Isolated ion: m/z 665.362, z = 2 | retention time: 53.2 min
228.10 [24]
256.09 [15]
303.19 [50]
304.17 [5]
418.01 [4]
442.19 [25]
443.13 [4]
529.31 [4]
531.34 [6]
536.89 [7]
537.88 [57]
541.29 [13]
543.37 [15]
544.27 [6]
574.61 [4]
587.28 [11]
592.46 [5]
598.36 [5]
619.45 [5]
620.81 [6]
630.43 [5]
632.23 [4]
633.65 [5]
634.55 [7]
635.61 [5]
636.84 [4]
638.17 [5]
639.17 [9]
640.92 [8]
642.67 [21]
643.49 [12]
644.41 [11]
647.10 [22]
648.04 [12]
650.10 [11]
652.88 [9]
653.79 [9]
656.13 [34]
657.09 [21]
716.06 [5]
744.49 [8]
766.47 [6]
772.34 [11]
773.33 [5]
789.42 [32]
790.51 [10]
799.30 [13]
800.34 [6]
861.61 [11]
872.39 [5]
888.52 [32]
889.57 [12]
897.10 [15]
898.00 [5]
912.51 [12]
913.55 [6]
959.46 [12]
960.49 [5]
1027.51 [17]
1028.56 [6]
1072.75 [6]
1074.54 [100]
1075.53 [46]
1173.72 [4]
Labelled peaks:
a2+	228.10
b2+	256.09
y2+	303.19
b3+	442.19
b3+ M+1	443.13
y4+	531.34
y8++	537.88
b4+	541.29
y9++	587.28
prec-H2O++	656.13
y6-NH3+	772.34
y6-NH3+ M+1	773.33
y6+	789.42
y6+ M+1	790.51
b6+	799.30
b6+ M+1	800.34
y7+	888.52
y7+ M+1	889.57
b7+	912.51
b7+ M+1	913.55
b8+	1027.51
b8+ M+1	1028.56
y8+	1074.54
y8+ M+1	1075.53
y9+	1173.72
Top hit: (cam)-VVWVEELDKR
Match confidence: 45%
Alternatives: (cam)-VVWVEEIDKR, probability 45%
These differ only by I and L, which have the same mass.
Observed mass: 1328.709 Da

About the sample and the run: Sample: Rattus norvegicus. Sample details: strain: A10 (ATCC CRL-1476); material: aortic vascular smooth muscle cells; medium: high glucose DMEM with 10% fetal bovine serum; treatment: rabbit serum control pull-down; extract: immunoprecipitate eluate. The protease used was trypsin. Instrument and fragmentation method: LTQ Orbitrap Elite, CID. Fragment m/z values are accurate only to about 0.5.